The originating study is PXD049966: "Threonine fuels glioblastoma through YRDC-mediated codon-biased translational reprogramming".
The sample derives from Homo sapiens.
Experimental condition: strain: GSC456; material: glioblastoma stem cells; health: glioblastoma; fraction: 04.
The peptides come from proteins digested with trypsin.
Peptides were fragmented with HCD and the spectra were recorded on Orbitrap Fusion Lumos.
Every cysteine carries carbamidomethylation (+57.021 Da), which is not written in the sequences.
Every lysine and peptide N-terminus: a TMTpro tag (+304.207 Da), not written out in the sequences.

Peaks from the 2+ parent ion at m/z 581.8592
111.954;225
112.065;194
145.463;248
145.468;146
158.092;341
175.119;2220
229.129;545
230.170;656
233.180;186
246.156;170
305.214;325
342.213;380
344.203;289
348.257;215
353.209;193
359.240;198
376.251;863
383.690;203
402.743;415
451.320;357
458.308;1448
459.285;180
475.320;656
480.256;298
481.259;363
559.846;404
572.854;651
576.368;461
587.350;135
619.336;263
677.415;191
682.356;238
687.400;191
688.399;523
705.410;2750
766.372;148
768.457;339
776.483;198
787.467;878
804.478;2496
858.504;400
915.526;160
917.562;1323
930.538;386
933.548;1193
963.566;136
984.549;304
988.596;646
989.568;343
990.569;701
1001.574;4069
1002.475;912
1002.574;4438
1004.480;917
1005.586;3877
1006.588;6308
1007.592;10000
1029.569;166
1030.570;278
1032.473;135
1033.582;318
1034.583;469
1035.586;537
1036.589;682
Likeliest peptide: AVTEVLAR (prob. 0.99)
Monoisotopic mass: 1161.7042 Da; Precursor error: -0.3 ppm; Cleavages seen: 7 of 7; Source protein: Endophilin-A2 (SH3GL1, Q99961); Taxon: Homo sapiens; Observed mass: 1161.704 Da
Peak identities:
* 175.119 = y1
* 246.156 = y2
* 359.240 = y3
* 458.308 = y4
* 587.350 = y5
* 688.399 = y6
* 787.467 = y7
* 376.251 = b1
* 475.320 = b2
* 576.368 = b3
* 705.410 = b4
* 804.478 = b5
* 917.562 = b6
* 988.596 = b7
* 158.092 = y1-NH3
* 229.129 = y2-NH3
* 342.213 = y3-NH3
* 687.400 = b4-H2O
* 348.257 = a1
* 677.415 = a4
* 776.483 = a5
* 572.854 = precursor-H2O 2+
* 305.214 = whole tag